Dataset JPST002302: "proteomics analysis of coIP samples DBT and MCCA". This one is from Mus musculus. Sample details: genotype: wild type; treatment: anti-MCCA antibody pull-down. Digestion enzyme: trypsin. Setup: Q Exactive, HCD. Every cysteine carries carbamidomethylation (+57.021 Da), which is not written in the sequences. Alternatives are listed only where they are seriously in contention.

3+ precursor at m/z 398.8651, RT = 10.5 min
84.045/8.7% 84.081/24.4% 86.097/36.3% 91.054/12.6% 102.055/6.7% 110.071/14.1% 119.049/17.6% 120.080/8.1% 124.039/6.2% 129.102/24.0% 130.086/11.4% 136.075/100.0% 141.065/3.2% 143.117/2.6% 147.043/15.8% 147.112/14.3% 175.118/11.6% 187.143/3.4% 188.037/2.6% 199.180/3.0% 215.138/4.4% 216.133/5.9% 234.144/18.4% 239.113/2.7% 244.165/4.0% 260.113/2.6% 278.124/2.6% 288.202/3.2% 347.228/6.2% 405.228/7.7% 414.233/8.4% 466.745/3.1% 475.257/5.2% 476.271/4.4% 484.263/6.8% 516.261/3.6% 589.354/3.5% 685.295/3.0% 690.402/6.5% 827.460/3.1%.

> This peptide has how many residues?
Its length is 10 residues.

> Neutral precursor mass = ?
Result 1193.573 Da; calc: (m/z − 1.00728) × 3.

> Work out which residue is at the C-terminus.
Lysine, K.

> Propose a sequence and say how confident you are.
YGM[Oxidation]HTLEISK
How sure: very high
Not ruled out: none in contention

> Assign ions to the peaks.
| m/z | ion |
|---|---|
| 84.045 | imm(E-H2O) |
| 84.081 | imm(K-NH3) |
| 86.097 | imm(L/I) |
| 102.055 | imm(E) |
| 110.071 | imm(H) |
| 129.102 | y1-H2O |
| 130.086 | y1-NH3 |
| 136.075 | imm(Y) |
| 147.112 | y1 |
| 187.143 | internal TL-CO |
| 215.138 | internal TL |
| 216.133 | y2-H2O |
| 234.144 | y2 |
| 239.113 | internal HT |
| 347.228 | y3 |
| 405.228 | y7-H2O++ |
| 414.233 | y7++ |
| 476.271 | y4 |
| 484.263 | y9-CH4SO++ |
| 516.261 | y9++ |
| 589.354 | y5 |
| 690.402 | y6 |
| 827.460 | y7 |

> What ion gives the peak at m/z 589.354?
The peak at m/z 589.354 is the ion y5, which here means the last 5 residues (LEISK), charge 1+.

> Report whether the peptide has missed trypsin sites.
No site was missed.

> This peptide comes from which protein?
Myomesin-1 (Myom1, Q62234), residues 313 to 322.

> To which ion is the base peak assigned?
What appears at m/z 136.075 is imm(Y), namely the immonium ion of tyrosine.